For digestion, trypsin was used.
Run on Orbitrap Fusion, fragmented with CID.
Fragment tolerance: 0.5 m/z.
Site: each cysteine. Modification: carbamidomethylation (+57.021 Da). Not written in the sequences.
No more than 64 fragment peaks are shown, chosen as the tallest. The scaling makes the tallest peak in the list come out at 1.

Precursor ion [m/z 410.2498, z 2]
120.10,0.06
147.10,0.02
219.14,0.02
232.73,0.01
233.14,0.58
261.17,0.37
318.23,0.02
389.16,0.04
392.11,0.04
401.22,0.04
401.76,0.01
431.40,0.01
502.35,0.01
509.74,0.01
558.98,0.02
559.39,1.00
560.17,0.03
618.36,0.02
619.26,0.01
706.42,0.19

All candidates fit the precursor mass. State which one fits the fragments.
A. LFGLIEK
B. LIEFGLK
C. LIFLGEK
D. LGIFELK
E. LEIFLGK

A

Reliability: 99%
Ion assignments: 147.10: y1 | 389.16: y3 | 559.39: y5 | 706.42: y6 | 261.17: b2 | 318.23: b3 | 233.14: a2 | 401.22: parent-H2O++ | 120.10: imm F